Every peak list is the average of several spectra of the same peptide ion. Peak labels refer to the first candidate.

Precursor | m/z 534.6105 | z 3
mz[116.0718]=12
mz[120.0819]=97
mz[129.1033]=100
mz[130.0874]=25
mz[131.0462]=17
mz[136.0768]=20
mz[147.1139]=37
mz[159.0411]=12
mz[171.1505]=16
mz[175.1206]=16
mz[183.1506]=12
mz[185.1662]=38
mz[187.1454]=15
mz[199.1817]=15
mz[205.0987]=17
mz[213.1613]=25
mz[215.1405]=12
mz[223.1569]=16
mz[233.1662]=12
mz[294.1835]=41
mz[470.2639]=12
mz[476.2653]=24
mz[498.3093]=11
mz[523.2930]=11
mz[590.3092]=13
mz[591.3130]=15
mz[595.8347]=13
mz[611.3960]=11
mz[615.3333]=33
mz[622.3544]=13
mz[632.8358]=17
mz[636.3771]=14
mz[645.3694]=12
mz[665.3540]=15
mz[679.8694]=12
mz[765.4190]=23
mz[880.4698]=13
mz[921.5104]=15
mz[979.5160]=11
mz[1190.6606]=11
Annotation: y1-H2O at 129.1033, imm. F at 120.0819, y2 at 294.1835, y1 at 147.1139, y10++ at 615.3333, y1-NH3 at 130.0874, y5 at 665.3540, b10++ at 590.3092, y8 at 979.5160
Likeliest peptide: DT[Carbamyl]LHLEGKELEFK (confidence 0.99)
Modifications: carbamylation on T2
Molecular formula: C71H112N18O24
Explained intensity: 43%
Residues the ladder does not order: D1-L3, H4-L5, E6-K8, E9-L10

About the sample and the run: The sample was prepared from Escherichia coli. Ion dissociation was performed by HCD.